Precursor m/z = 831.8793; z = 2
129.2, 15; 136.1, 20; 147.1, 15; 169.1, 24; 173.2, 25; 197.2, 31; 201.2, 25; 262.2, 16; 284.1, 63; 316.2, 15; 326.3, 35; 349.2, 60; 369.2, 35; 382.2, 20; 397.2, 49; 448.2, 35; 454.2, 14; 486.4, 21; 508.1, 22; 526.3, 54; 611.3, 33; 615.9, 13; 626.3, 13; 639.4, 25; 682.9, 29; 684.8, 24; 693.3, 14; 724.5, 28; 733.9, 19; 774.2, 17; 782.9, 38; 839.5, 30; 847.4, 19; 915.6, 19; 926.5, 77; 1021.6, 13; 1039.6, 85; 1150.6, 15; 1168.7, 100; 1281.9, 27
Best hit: AET(+79.97)LELSDLYVSDK 99%
Chemical formula: C69H112N15O30P
Share of listed intensity explained: 73%
Bonds covered: 12 of 13
Taxon: Homo sapiens
Observed mass: 1661.744 Da
Annotation: y1 = 147.1; y2 = 262.2; y3 = 349.2; y4 = 448.2; y5 = 611.3; y6 = 724.5; y7 = 839.5; y8 = 926.5; y9 = 1039.6; y10 = 1168.7; y11 = 1281.9; b2 = 201.2; b3 = 382.2; y1-H2O = 129.2; y9-H2O = 1021.6; y10-H2O = 1150.6; y12-H3PO4^2+ = 682.9; b3-H3PO4 = 284.1; b4-H3PO4 = 397.2; b5-H3PO4 = 526.3; b6-H3PO4 = 639.4; a2 = 173.2; parent-H3PO4^2+ = 782.9; imm Y = 136.1

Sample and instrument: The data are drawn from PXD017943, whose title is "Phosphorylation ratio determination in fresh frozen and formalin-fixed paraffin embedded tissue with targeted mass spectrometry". Taxonomy: Homo sapiens. Conditions of this sample: material: fresh frozen brain tissue; clinical group: glioblastoma multiforme. The instrument in this experiment was Orbitrap Fusion Lumos. The fragment scans are low resolution (about ±0.5 m/z).